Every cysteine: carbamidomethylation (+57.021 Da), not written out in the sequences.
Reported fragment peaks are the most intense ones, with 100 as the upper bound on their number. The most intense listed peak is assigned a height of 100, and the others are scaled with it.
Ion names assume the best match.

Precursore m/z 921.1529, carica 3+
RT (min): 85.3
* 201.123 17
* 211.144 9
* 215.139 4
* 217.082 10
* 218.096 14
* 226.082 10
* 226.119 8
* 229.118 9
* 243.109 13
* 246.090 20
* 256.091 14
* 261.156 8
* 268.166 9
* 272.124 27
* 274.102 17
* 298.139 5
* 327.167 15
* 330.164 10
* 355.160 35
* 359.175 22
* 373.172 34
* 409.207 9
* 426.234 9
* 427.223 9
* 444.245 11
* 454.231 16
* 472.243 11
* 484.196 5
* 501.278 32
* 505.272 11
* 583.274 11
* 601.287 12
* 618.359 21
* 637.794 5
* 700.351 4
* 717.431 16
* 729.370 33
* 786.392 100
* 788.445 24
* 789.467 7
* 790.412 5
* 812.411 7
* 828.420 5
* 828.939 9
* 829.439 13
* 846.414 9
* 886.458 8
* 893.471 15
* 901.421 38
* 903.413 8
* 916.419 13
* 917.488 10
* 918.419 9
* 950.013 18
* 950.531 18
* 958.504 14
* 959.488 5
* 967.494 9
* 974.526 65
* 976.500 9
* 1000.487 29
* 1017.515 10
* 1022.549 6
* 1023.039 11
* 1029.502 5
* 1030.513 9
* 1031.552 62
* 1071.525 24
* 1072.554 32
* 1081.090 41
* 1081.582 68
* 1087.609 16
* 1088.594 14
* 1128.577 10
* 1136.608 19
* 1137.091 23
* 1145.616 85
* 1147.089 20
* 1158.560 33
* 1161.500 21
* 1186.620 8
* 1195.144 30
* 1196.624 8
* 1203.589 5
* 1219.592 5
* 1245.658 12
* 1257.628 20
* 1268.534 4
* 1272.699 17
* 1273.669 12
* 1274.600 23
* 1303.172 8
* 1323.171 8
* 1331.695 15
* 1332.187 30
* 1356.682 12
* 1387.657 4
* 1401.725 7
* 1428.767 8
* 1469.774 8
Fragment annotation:
505.272,y_4
618.359,y_5
717.431,y_6
917.488,y_8
974.526,y_9
1087.609,y_10
1272.699,y_12
1401.725,y_13
828.939,y_15++
893.471,y_16++
950.013,y_17++
1031.552,y_18++
1081.090,y_19++
1145.616,y_20++
1195.144,y_21++
1245.658,y_22++
1303.172,y_23++
1331.695,y_24++
272.124,b_3
373.172,b_4
472.243,b_5
601.287,b_6
700.351,b_7
976.500,b_9
1072.554,b_20++
1022.549,y_18-H2O++
1023.039,y_18-NH3++
1136.608,y_20-H2O++
1137.091,y_20-NH3++
1186.620,y_21-NH3++
1323.171,y_24-NH3++
355.160,b_4-H2O
454.231,b_5-H2O
583.274,b_6-H2O
958.504,b_9-H2O
444.245,a_5
201.123,internal TV
217.082,internal DT
229.118,internal VE
256.091,internal GDT-H2O
274.102,internal GDT
330.164,internal TVE
829.439,y_15++ 13C
1332.187,y_24++ 13C
Possible sequences:
1. VGDTVEVYLERVENALGEAVLSRDK (prob. 99%)
Mods: none
Theoretical neutral mass: 2760.4294 Da
Precursor mass error: +2.7 ppm
Bonds covered: 18 of 24
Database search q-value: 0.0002
Measured neutral mass: 2760.437 Da
Order not shown by the fragments: R11-V12, N14-A15, E18-A19, S22-K25

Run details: The origin of the sample is Hyphomicrobium sp. MC8b. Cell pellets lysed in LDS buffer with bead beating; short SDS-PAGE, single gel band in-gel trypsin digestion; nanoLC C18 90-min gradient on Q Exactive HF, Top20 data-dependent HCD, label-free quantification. The sample: strain: MC8b; material: cells; medium: mineral minimal medium; time: exponential phase; genome: PRJEB40967. Enzymatic digestion was performed using trypsin. MS/MS acquired on Q Exactive HF.